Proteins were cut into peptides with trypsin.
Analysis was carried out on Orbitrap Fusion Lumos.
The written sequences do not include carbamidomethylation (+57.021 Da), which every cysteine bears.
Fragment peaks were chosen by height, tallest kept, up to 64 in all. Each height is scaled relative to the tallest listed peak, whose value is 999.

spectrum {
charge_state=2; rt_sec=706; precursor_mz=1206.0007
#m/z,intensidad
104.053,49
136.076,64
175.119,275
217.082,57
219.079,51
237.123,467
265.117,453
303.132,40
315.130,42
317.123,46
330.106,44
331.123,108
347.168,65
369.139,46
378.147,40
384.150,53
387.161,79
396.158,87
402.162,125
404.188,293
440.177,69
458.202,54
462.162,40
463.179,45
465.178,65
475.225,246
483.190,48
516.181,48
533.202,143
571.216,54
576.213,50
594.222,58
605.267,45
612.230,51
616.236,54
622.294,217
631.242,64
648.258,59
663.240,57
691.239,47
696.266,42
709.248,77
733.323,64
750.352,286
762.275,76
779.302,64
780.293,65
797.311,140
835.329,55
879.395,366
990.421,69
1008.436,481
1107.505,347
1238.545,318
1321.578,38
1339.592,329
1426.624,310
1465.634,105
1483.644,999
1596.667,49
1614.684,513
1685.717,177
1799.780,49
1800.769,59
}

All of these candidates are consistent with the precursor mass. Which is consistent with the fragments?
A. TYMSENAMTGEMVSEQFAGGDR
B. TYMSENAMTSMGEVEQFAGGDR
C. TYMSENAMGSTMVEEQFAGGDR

Option: C; peptide: TYMSENAMGSTMVEEQFAGGDR.

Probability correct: 0.99
Marked peaks: 104.053: imm(M), 136.076: imm(Y), 175.119: y1, 217.082: int(SE), 219.079: int(MS), 237.123: a2, 265.117: b2, 315.130: int(ENA), 331.123: int(SEN), 347.168: y3, 378.147: b3-H2O, 387.161: y4-NH3, 396.158: b3, 402.162: int(SENA), 404.188: y4, 458.202: y5-NH3, 462.162: int(MSEN), 465.178: b4-H2O, 475.225: y5, 483.190: b4, 594.222: b5-H2O, 605.267: y6-NH3, 612.230: b5, 622.294: y6, 709.248: b6-NH3, 733.323: y7-NH3, 750.352: y7, 779.302: b7-H2O, 780.293: b7-NH3, 797.311: b7, 879.395: y8, 990.421: y9-H2O, 1008.436: y9, 1107.505: y10, 1238.545: y11, 1321.578: y12-H2O, 1339.592: y12, 1426.624: y13, 1465.634: y14-H2O, 1483.644: y14, 1596.667: y15-H2O, 1614.684: y15, 1685.717: y16, 1799.780: y17, 1800.769: y17 isotope